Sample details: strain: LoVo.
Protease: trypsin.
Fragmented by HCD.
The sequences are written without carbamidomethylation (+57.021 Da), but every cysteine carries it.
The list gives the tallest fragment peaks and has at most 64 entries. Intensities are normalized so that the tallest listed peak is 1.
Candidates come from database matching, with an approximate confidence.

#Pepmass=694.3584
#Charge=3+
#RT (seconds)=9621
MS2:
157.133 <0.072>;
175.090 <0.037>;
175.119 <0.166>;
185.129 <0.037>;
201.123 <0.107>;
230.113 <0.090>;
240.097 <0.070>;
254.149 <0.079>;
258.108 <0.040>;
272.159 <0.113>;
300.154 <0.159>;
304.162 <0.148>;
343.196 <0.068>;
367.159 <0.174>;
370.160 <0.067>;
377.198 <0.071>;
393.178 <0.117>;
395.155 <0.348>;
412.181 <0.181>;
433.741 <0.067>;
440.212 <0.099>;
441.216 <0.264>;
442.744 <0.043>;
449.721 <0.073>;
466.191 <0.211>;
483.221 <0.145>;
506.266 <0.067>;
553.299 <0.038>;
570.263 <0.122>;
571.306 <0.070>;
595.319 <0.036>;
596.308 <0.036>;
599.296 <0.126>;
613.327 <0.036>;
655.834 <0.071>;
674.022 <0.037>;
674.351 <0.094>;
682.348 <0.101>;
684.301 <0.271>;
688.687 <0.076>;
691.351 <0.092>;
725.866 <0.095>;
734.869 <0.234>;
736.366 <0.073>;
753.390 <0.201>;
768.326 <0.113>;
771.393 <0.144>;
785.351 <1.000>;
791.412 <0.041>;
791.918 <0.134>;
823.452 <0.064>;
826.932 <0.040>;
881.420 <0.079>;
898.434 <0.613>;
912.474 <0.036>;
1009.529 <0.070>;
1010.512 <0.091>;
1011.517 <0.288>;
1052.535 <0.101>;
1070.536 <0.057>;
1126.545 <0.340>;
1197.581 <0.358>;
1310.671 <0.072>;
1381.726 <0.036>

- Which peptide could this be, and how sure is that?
  [Carbamyl]-QEKALSAIADLLTNEHER
Conf.: very likely, 90%
Alternative assignments: QEK[Carbamyl]ALSAIADLLTNEHER [long shot, 5%]

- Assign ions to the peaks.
  175.119,y1
304.162,y2
441.216,y3
570.263,y4
684.301,y5
785.351,y6
393.178,y6++
898.434,y7
449.721,y7++
1011.517,y8
506.266,y8++
1126.545,y9
1197.581,y10
599.296,y10++
1310.671,y11
655.834,y11++
691.351,y12++
734.869,y13++
791.412,y14++
826.932,y15++
613.327,b5
771.393,b7
442.744,b8++
1070.536,b10
768.326,y6-NH3
881.420,y7-NH3
725.866,y13-H2O++
412.181,b3-NH3
483.221,b4-NH3
595.319,b5-H2O
596.308,b5-NH3
682.348,b6-H2O
753.390,b7-H2O
377.198,b7-H2O++
433.741,b8-H2O++
1052.535,b10-H2O
688.687,prec-NH3+++
157.133,int(AL-CO)
185.129,int(AL)
201.123,int(LS)
254.149,int(ALS-H2O)
272.159,int(ALS)
300.154,int(IAD)
343.196,int(ALSA)

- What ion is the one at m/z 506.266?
  The signal at m/z 506.266 is annotated y8++: the last 8 residues (LLTNEHER), charge 2+.

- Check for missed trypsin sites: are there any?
  1: after K3.